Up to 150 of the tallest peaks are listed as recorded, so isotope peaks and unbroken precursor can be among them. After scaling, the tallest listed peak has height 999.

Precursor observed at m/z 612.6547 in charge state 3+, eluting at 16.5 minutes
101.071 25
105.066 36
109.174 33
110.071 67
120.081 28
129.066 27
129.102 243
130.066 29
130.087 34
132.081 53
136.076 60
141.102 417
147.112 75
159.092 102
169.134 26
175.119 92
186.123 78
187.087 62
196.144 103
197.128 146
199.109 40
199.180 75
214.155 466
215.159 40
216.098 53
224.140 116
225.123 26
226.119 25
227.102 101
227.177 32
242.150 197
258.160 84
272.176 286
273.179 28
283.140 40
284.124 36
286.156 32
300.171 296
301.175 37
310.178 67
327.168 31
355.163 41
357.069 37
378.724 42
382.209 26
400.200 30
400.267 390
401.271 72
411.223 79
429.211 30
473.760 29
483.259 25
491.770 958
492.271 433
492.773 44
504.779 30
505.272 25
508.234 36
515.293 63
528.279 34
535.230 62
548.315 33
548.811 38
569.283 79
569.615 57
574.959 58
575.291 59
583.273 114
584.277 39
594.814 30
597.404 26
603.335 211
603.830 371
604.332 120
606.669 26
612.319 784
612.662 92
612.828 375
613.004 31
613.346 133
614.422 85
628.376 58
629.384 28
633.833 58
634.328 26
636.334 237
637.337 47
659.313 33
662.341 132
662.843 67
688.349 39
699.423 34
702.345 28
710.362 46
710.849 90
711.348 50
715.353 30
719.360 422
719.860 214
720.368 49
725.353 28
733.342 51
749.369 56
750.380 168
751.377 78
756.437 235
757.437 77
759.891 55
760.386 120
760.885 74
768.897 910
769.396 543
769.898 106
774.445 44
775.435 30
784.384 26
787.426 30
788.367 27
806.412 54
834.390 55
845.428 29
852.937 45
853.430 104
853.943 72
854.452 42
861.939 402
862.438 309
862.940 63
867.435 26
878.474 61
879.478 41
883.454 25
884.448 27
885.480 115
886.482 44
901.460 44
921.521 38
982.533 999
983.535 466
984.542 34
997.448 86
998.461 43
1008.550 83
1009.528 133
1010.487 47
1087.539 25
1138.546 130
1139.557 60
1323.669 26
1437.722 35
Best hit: IWVNGKEMKNPQTYK, probability 99%
PTMs: none
Formula: C83H130N22O23S
Share of listed intensity explained: 37%
Protein match: beta-N-acetylhexosaminidase (Amuc_1924, B2UNM1)
Taxon: Akkermansia muciniphila
Explained peaks: 768.897 = y_13++; 769.396 = y_13++ M+1; 719.360 = y_12++; 861.939 = y_14++; 862.438 = y_14++ M+1; 300.171 = b_2; 272.176 = a_2; 129.102 = y_1-H2O; 636.334 = y_5; 719.860 = y_12++ M+1; 750.380 = y_6; 1009.528 = y_8; 662.341 = y_11++; 1138.546 = y_9; 760.386 = y_13-NH3++; 769.898 = y_13++ M+2; 853.430 = y_14-NH3++; 159.092 = imm(W); 710.849 = y_12-NH3++; 411.223 = y_3; 751.377 = y_6 M+1; 147.112 = y_1; 760.885 = y_13-NH3++ M+1; 662.843 = y_11++ M+1; 310.178 = y_2; 862.940 = y_14++ M+2; 878.474 = y_7; 136.076 = imm(Y); 1139.557 = y_9 M+1; 575.291 = y_14+++ M+1; 574.959 = y_14+++; 633.833 = y_10++; 759.891 = y_13-H2O++; 733.342 = y_6-NH3; 711.348 = y_12-NH3++ M+1; 637.337 = y_5 M+1; 710.362 = y_12-H2O++; 852.937 = y_14-H2O++; 879.478 = y_7 M+1; 301.175 = b_2 M+1; 1437.722 = y_12; 130.087 = y_1-NH3; 327.168 = internal-PQT; 429.211 = internal-NGKE; 400.200 = internal-WVN; 845.428 = b_14++; 273.179 = a_2 M+1; 1323.669 = y_11; 101.071 = imm(Q)
Looks chimeric with: QLPEGALDPKR (2+, m/z 612.34): 175.119 = y_1; 242.150 = b_2; 400.267 = y_3; 515.293 = y_4; 628.376 = y_5; 756.437 = y_7; 885.480 = y_8; 982.533 = y_9

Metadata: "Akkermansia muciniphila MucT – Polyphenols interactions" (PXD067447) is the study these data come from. The sample was sourced from Akkermansia muciniphila ATCC BAA-835. Sample details: strain: MucT (ATCC BAA-835); material: cells; medium: basal medium; treatment: vehicle control; time: 12 h. Enzymatic digestion was performed using trypsin. Note that the data were acquired on Orbitrap Exploris 480 with HCD fragmentation.